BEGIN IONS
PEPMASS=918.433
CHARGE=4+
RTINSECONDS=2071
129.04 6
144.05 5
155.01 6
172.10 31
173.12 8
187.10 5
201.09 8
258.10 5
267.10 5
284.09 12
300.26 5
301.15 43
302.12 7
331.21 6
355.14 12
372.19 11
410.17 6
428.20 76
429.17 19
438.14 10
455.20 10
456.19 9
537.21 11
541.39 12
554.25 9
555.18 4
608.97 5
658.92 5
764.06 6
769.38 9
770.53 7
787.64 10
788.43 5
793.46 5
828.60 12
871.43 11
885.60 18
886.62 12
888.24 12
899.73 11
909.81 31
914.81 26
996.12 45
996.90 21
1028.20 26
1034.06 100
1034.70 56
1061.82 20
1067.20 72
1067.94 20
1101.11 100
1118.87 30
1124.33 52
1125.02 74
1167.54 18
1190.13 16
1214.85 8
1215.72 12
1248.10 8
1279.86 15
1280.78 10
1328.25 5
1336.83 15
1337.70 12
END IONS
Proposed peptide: NGEATVNGEENGAHAINNHSKPMEIDGDVEIPPSK (strong)
PTMs: none; Chemical formula: C152H240N46O58S; Theoretical neutral mass: 3669.6965 Da; Explained intensity: 46%; Bonds covered: 13 of 34; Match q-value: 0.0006; From protein: F-box-like/WD repeat-containing protein TBL1X (Tbl1x, Q9QXE7); Protein's organism: Mus musculus; Measured neutral mass: 3669.703 Da
Peak labels: 1034.06 [y29+++] | 428.20 [y4] | 1067.20 [y30+++] | 1124.33 [y32+++] | 996.12 [y28+++] | 301.15 [b3] | 172.10 [b2] | 429.17 [y4 13C] | 1167.54 [y33+++] | 284.09 [b3-NH3] | 541.39 [y5] | 355.14 [b4-NH3] | 372.19 [b4] | 871.43 [y16++] | 455.20 [b5-H2O] | 554.25 [b6-H2O] | 769.38 [y7] | 1214.85 [y22++] | 129.04 [y1-H2O] | 331.21 [y3] | 410.17 [y4-H2O] | 764.06 [y14++] | 155.01 [b2-NH3] | 144.05 [a2]

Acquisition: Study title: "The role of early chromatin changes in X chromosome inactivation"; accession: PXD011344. Sampled organism(s): Mus musculus. The sample: strain: TX1072 female embryonic stem cell line or derived clone; material: embryonic stem cell nuclear extract; extract: anti-FLAG immunoprecipitation, on-bead digest. The sample was digested using trypsin. These are HCD spectra acquired on Orbitrap Fusion. Fragments were measured at unit resolution, so match them within 0.5 m/z.